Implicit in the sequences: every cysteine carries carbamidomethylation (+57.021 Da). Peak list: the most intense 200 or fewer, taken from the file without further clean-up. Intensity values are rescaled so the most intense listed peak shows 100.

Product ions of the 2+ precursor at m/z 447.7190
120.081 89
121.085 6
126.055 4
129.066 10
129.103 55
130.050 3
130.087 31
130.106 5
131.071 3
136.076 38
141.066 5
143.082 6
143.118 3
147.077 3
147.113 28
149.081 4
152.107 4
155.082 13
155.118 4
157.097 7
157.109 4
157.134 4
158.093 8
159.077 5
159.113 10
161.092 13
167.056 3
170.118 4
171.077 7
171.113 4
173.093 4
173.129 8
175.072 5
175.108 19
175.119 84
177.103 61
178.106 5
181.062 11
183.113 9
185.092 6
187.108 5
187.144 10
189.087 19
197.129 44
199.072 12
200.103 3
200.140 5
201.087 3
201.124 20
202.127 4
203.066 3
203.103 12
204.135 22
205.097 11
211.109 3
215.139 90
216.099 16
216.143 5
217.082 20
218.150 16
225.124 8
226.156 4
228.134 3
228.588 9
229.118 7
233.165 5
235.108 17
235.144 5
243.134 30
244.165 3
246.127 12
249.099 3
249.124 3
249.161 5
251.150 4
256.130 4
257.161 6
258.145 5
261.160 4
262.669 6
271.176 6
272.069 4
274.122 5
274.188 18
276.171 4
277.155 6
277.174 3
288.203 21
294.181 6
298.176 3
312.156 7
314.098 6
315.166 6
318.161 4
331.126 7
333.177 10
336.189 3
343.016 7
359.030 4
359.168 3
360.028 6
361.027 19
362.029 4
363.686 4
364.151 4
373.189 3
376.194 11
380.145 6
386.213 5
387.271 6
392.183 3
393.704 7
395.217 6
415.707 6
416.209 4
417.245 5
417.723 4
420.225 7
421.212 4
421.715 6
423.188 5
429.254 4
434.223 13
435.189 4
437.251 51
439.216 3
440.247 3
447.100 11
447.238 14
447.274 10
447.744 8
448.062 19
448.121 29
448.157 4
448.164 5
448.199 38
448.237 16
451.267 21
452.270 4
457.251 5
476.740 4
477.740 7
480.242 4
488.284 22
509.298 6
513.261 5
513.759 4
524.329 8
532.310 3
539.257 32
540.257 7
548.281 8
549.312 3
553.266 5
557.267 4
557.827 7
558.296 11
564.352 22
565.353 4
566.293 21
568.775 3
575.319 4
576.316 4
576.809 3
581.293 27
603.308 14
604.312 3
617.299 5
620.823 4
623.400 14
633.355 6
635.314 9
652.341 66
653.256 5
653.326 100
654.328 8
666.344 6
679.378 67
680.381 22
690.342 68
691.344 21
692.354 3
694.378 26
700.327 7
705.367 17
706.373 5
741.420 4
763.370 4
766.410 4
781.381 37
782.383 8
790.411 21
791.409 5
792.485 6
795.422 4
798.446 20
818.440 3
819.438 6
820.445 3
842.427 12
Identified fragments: y1 +R (175.119); y2 +I (288.203); y3 +E (417.245); y4 +A (488.284); y5 +D (603.308); y6 +S (690.342); b2 +GF (205.097); y1-18 (157.109); y1-17 (158.093); y2-17 (271.176); b3-18 (274.122); a2 (177.103); immonium F (120.081); immonium F+i (121.085); a2+i (178.106); y5+i (604.312); y6+i (691.344); y6+2i (692.354)
Candidate: GFSDAEIR, 0.99
Modified residues: none | Monoisotopic mass: 893.4243 Da | Error: -0.9 ppm | Cleavages seen: 6 of 7 | Protein: Chromodomain-helicase-DNA-binding protein 1 (CHD1, O14646) | Protein positions: 1125-1132 | Taxon: Homo sapiens | Order taken from the database: G1-F2

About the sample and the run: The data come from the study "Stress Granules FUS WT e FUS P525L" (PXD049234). Sample source (organism): Homo sapiens. Sample conditions: material: stress granule immunoprecipitate; genotype: FUS P525L; treatment: anti-GFP pull-down (GFP-G3BP1); stress: sodium arsenite 0.5 mM. Proteolysis was carried out with trypsin. Run on Orbitrap Exploris 480, fragmented with HCD.